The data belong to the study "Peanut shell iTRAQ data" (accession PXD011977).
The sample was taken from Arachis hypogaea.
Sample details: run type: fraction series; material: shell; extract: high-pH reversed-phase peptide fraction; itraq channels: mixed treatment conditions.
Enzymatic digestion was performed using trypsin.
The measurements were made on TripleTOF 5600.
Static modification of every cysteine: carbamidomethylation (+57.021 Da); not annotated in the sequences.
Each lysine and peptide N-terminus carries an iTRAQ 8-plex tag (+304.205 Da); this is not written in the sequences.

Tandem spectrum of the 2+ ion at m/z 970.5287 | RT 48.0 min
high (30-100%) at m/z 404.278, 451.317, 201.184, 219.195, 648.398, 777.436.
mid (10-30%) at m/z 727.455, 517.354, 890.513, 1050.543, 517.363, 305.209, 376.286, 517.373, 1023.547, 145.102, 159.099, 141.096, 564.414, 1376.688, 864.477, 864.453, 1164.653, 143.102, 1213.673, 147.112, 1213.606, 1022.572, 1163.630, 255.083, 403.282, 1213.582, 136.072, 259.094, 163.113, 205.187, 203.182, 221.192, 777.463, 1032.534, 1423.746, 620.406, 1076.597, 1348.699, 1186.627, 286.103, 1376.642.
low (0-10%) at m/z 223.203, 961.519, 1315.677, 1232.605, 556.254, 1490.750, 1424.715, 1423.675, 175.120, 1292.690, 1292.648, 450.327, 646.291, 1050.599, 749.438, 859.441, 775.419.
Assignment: VLMESWYYLK 0.99
PTMs: only the fixed ones | Chemical formula: C79[13C]14H142N18[15N]2O22S | Precursor error: -16.0 ppm | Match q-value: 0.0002
Assignments: 136.072 [Imm-Y], 305.209 [tag ion], 376.286 [a1], 404.278 [b1], 451.317 [y1], 517.363 [b2], 564.414 [y2], 620.406 [a3], 648.398 [b3], 727.455 [y3], 749.438 [a4], 777.436 [b4], 864.477 [b5], 890.513 [y4], 961.519 [precursor-18^2], 1032.534 [b6-18], 1050.543 [b6], 1076.597 [y5], 1163.630 [y6], 1213.606 [b7], 1292.690 [y7], 1376.688 [b8], 1423.746 [y8]